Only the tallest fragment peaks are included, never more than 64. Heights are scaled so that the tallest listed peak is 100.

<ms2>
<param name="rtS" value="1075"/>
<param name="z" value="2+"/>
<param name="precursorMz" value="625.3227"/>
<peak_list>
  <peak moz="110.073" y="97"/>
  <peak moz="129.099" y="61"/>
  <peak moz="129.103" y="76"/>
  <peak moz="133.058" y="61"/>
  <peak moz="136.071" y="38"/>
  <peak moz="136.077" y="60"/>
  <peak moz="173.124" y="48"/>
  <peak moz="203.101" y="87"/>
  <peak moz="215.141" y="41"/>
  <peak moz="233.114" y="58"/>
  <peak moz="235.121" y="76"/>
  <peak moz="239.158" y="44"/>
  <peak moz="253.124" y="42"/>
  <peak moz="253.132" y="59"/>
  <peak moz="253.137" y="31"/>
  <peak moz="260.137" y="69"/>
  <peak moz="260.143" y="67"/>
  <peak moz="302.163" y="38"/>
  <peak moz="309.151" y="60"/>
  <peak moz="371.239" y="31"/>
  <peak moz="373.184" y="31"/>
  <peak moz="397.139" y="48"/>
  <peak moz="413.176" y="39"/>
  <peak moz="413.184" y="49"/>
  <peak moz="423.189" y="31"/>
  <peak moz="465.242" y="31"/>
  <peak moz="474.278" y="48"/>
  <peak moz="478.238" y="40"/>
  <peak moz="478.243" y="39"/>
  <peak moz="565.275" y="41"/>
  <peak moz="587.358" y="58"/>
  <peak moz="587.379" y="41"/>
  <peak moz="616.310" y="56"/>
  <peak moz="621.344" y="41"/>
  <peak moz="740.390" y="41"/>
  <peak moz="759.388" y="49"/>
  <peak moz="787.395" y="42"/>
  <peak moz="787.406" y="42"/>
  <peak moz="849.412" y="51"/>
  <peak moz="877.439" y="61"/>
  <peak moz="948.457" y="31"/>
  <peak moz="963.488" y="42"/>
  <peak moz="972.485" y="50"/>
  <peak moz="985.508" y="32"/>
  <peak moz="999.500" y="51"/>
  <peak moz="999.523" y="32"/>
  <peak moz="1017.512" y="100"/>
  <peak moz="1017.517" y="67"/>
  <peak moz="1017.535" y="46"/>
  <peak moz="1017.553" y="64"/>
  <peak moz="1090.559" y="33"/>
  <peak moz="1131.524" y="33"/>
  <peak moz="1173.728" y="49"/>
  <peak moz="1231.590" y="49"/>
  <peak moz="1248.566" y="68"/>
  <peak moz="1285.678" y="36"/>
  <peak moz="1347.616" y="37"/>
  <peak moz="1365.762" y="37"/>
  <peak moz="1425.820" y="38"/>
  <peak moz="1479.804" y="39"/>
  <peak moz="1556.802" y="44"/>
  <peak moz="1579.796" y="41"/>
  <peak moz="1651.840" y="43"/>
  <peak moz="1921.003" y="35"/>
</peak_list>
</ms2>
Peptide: GPFAGGVVSPQPH (prob. 0.70) or MKTILSNQTVD (prob. 0.05) or something else (prob. 0.25)
The evidence is split between these peptides.
What each peak is for the leading candidate:
m/z 110.073: imm(H)
m/z 235.121: y2-H2O
m/z 877.439: y9
m/z 253.132: y2
m/z 616.310: precursor-H2O++
m/z 565.275: y5
m/z 478.243: y4
m/z 373.184: b4

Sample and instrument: Source organism: Homo sapiens. Conditions of this sample: run type: fraction series; strain: IHW09043; material: HLA-homozygous B lymphoblastoid cells; medium: RPMI with 15% fetal bovine serum and sodium pyruvate; extract: HLA-DQ-bound peptides (SPVL3 antibody affinity eluate); fraction: RP-HPLC fraction 19. There was no protease digestion in this experiment. MS instrument: TripleTOF 5600.